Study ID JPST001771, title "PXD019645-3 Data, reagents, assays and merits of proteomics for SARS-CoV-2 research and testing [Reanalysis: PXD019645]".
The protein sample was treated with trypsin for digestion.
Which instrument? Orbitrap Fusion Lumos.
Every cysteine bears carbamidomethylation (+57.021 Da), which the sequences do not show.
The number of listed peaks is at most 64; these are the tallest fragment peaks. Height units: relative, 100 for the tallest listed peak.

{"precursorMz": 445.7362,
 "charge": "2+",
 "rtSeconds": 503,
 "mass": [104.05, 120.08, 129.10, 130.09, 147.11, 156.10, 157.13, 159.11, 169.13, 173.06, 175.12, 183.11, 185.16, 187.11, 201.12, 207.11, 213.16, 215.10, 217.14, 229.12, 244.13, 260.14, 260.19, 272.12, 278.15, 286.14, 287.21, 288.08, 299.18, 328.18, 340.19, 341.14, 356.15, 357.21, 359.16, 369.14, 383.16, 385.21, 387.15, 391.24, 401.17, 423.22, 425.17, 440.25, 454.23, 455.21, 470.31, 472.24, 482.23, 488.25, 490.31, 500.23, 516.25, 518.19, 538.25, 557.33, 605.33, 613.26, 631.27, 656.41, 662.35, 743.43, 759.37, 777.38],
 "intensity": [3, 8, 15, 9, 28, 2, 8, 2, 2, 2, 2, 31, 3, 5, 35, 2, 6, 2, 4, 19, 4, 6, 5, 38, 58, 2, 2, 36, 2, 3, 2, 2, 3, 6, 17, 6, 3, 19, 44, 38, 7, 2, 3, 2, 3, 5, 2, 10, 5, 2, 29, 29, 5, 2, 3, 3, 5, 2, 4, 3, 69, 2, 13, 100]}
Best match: LDGDVLMK
Probability correct: 0.50
Could also be: IDGDVLMK, probability 0.50
Observed mass: 889.458 Da
Peak assignments for the leading candidate: 104.05: imm(M), 129.10: y1-H2O, 130.09: y1-NH3, 147.11: y1, 173.06: internal DG, 185.16: internal VL-CO, 187.11: internal DV-CO, 201.12: a2, 213.16: internal VL, 215.10: internal DV, 229.12: b2, 260.14: y2-H2O, 272.12: internal GDV, 278.15: y2, 286.14: b3, 288.08: internal DGD, 328.18: internal DVL, 383.16: b4-H2O, 385.21: internal GDVL, 387.15: internal DGDV, 391.24: y3, 401.17: b4, 472.24: a5, 482.23: b5-H2O, 490.31: y4, 500.23: b5, 605.33: y5, 662.35: y6, 759.37: y7-H2O, 777.38: y7